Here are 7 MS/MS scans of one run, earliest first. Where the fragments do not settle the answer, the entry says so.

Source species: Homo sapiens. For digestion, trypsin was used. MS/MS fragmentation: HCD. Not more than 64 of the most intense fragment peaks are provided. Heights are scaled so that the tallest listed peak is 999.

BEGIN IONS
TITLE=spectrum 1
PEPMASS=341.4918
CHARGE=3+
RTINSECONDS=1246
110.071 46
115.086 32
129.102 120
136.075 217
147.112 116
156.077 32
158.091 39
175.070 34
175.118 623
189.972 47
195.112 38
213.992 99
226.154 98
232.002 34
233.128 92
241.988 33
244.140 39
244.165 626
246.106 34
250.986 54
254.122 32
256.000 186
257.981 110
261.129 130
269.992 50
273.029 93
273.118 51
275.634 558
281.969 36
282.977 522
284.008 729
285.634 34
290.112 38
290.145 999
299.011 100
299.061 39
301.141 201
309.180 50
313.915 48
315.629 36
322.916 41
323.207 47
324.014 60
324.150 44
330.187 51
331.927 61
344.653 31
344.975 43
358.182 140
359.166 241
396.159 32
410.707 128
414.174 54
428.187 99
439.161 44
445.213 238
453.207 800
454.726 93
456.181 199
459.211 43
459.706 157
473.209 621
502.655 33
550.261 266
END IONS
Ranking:
1. DSRNPYDR, 0.99
Cleavages seen: 6 of 7
Neutral mass: 1021.454 Da
Order not fixed by the main ion series: D1-S2
Annotated peaks:
175.118 y1
290.145 y2
453.207 y3
550.261 y4
275.634 y4++
410.707 y6++
359.166 b3
473.209 b4
285.634 b5++
158.091 y1-NH3
273.118 y2-NH3
445.213 y7-H2O++
456.181 b4-NH3
175.070 a2
244.140 SR internal
358.182 SRN internal
136.075 Y immonium

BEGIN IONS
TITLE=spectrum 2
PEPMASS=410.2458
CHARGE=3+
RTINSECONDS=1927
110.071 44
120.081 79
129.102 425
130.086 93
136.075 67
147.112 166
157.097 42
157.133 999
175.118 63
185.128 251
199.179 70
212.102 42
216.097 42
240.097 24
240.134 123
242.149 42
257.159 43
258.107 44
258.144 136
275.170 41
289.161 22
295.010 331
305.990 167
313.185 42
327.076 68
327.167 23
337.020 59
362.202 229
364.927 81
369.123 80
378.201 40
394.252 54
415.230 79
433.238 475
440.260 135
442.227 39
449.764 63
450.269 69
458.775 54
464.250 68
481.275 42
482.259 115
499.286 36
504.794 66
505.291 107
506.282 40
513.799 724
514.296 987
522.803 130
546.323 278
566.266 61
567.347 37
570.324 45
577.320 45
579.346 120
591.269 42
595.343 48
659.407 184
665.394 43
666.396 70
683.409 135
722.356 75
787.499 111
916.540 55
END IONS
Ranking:
1. ALQEKLLASQK, 0.99
Cleavages seen: 10 of 10
Neutral mass: 1227.716 Da
Order not fixed by the main ion series: none
Annotated peaks:
147.112 y1
275.170 y2
362.202 y3
433.238 y4
546.323 y5
659.407 y6
787.499 y7
394.252 y7++
916.540 y8
458.775 y8++
522.803 y9++
579.346 y10++
185.128 b2
313.185 b3
442.227 b4
570.324 b5
683.409 b6
129.102 y1-H2O
130.086 y1-NH3
257.159 y2-H2O
258.144 y2-NH3
415.230 y4-H2O
449.764 y8-H2O++
513.799 y9-H2O++
514.296 y9-NH3++
665.394 b6-H2O
157.133 a2
216.097 SQ internal
240.097 QE-H2O internal
242.149 LQ internal
258.107 QE internal
499.286 LQEK internal
450.269 y8-H2O++ isotope

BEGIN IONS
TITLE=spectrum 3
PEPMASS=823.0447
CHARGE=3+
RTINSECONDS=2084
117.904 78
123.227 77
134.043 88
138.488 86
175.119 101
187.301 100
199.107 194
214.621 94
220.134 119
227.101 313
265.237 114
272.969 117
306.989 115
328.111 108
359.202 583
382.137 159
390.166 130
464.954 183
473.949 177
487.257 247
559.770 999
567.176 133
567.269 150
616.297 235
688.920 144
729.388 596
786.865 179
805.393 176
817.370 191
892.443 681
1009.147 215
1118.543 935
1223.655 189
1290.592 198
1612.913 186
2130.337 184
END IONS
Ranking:
1. ESETSVTTAQAAGDPEYLEQPSR as its M+1 isotope, 0.90
Cleavages seen: 8 of 22
Neutral mass: 2466.112 Da (M+1 peak)
Order not fixed by the main ion series: E1-A12, G13-D14, P15-E16, P21-S22
Annotated peaks:
175.119 y1
359.202 y3
487.257 y4
616.297 y5
729.388 y6
892.443 y7
1118.543 y9
559.770 y9++
1290.592 y11
328.111 b3-H2O
817.370 b8-H2O
199.107 PE-CO internal
227.101 PE internal
390.166 PEY internal

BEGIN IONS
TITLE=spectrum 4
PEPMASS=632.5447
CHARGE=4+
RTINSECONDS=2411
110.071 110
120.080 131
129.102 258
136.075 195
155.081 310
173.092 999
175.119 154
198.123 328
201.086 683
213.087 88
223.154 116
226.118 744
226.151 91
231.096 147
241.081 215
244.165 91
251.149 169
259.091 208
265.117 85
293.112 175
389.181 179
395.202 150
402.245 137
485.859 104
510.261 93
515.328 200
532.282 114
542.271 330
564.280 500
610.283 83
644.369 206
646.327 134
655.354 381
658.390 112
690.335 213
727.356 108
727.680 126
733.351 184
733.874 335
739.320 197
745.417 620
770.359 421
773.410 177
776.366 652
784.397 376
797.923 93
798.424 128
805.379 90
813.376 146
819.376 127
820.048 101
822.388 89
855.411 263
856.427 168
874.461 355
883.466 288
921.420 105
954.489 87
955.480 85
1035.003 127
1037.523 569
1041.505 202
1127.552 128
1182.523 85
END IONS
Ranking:
1. AEEETDEEKPKNPM[+15.9949]VELFYGR, 0.99
Cleavages seen: 13 of 20
Neutral mass: 2526.150 Da
Order not fixed by the main ion series: T5-E8, P10-N12, P13-M14, Y19-G20
Annotated peaks:
175.119 y1
395.202 y3
542.271 y4
655.354 y5
784.397 y6
883.466 y7
1127.552 y9
564.280 y9++
733.874 y12++
797.923 y13++
532.282 y13+++
1035.003 y17++
690.335 y17+++
733.351 y18+++
776.366 y19+++
819.376 y20+++
201.086 b2
173.092 a2
213.087 ET-H2O internal
231.096 ET internal
241.081 EE-H2O internal
259.091 EE internal
120.080 F immonium
136.075 Y immonium
798.424 y13++ isotope

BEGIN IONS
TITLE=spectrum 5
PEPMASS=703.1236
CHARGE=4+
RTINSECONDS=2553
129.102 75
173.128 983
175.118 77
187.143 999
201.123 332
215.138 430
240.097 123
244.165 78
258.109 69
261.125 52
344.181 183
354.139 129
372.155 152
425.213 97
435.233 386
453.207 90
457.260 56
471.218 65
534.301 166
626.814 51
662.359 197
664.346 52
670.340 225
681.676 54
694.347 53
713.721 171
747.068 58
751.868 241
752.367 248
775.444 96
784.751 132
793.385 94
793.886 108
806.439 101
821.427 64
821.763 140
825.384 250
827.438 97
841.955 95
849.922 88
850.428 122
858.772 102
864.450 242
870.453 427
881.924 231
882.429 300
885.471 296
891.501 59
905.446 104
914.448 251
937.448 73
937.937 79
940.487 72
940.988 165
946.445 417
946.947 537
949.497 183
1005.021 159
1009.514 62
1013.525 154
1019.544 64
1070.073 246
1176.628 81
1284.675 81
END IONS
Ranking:
1. TVEQNVLQQSAAQKHQQTFLNQLR, 0.99
Cleavages seen: 12 of 23
Neutral mass: 2808.465 Da
Order not fixed by the main ion series: T1-V2, N5-V6, A12-K14, H15-Q17, T18-L23
Annotated peaks:
175.118 y1
891.501 y7
1284.675 y10
806.439 y13++
841.955 y14++
885.471 y15++
949.497 y16++
1013.525 y17++
1070.073 y18++
713.721 y18+++
1176.628 y20++
784.751 y20+++
827.438 y21+++
870.453 y22+++
201.123 b2
940.487 y16-H2O++
940.988 y16-NH3++
1005.021 y17-NH3++
173.128 a2
471.218 VEQN internal

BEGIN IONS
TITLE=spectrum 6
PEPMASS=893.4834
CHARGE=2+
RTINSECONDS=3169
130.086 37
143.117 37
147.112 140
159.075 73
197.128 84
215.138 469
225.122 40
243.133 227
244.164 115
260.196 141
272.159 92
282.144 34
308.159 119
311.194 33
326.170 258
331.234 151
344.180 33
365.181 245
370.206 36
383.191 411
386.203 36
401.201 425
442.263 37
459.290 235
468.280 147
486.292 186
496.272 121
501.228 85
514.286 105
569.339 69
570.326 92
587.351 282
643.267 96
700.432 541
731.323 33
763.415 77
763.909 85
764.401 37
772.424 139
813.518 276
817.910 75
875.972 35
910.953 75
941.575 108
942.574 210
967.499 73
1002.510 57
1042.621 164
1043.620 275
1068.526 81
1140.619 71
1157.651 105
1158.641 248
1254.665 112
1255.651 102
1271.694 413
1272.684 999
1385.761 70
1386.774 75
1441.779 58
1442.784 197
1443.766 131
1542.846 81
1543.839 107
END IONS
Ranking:
1. EITGIN[+0.9840]DTQILQQALK, 0.70
2. EITGINDTQ[+0.9840]ILQQALK, 0.25
Same sequence; the site is what is uncertain.
Neutral mass: 1784.952 Da
Annotated peaks for the leading candidate:
147.112 y1
260.196 y2
331.234 y3
459.290 y4
587.351 y5
700.432 y6
813.518 y7
941.575 y8
1042.621 y9
1157.651 y10
1272.684 y11
1385.761 y12
1442.784 y13
1543.839 y14
772.424 y14++
243.133 b2
344.180 b3
401.201 b4
514.286 b5
130.086 y1-NH3
442.263 y4-NH3
570.326 y5-NH3
1140.619 y10-NH3
1254.665 y11-H2O
1255.651 y11-NH3
763.415 y14-H2O++
763.909 y14-NH3++
225.122 b2-H2O
326.170 b3-H2O
383.191 b4-H2O
496.272 b5-H2O
1068.526 b10-H2O
215.138 a2
486.292 a5
159.075 TG internal
272.159 ITG internal
370.206 LQQ internal
1386.774 y12 isotope

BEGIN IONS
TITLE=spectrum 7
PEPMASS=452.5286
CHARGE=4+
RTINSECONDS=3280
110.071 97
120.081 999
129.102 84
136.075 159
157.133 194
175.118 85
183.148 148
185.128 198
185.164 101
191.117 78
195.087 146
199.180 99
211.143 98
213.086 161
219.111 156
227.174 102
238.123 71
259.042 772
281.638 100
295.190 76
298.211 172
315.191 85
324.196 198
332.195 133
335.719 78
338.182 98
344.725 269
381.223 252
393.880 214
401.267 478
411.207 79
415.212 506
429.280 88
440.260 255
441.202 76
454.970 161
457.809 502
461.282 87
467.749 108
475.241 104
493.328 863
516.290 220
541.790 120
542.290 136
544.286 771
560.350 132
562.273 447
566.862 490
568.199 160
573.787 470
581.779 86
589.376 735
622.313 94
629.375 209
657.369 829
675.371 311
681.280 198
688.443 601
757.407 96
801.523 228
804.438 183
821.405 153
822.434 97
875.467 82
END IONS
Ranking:
1. ELRYLFALLVGTKRK, 0.90
Cleavages seen: 6 of 14
Neutral mass: 1806.085 Da
Order not fixed by the main ion series: E1-L5, G11-K15
Annotated peaks:
589.376 y5
295.190 y5++
688.443 y6
344.725 y6++
801.523 y7
401.267 y7++
457.809 y8++
493.328 y9++
566.862 y10++
129.102 y1-H2O
335.719 y6-H2O++
381.223 b3-H2O
191.117 b3-H2O++
544.286 b4-H2O
657.369 b5-H2O
804.438 b6-H2O
875.467 b7-H2O
629.375 b11-H2O++
157.133 AL-CO internal
185.128 AL internal
199.180 LL-CO internal
219.111 FA internal
227.174 LL internal
298.211 ALL internal
332.195 LFA internal
120.081 F immonium
136.075 Y immonium
Looks chimeric with: GHDEELISHYR (3+, m/z 452.55): y1 175.118, b2 195.087, y2 338.182, y3 475.241, y4 562.273, b5 568.199, b6 681.280